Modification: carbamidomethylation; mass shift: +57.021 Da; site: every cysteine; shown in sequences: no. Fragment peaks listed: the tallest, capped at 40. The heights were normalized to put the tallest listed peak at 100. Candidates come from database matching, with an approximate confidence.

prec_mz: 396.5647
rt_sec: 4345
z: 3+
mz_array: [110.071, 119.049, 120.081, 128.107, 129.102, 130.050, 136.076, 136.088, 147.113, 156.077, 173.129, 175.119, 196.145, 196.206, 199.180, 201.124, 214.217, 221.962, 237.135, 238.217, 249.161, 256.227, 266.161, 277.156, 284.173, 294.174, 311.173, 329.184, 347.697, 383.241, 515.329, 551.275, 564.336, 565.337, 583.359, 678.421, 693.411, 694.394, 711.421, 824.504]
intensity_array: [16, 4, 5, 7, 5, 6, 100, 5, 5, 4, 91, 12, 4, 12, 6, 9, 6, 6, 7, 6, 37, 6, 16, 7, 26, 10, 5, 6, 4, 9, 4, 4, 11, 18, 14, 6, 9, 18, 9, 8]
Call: SIYLQSLVHK (0.99)
Modified residues: none
Elemental formula: C55H90N14O15
Monoisotopic mass: 1186.6710 Da
Mass error: +1.1 ppm
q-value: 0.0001
Protein: CRISPR system Cms protein Csm5 (csm5, P9WJF5)
Location: 147-156
Neutral mass: 1186.672 Da
Annotated peaks:
immonium H 110.071
y1-H2O 129.102
immonium Y 136.076
y1 147.113
a2 173.129
b2 201.124
internal VH 237.135
internal IY-CO 249.161
y2-H2O 266.161
internal IY 277.156
y2 284.173
internal LQS-H2O 311.173
internal LQS 329.184
y6-NH3(2+) 347.697
y3 383.241
y5 583.359
y6-H2O 693.411
y6-NH3 694.394
y6 711.421
y7 824.504

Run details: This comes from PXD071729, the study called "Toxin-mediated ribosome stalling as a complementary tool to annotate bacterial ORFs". Organism(s): Mycobacterium tuberculosis H37Rv. Digestion: trypsin. The peptides were measured on Orbitrap Eclipse.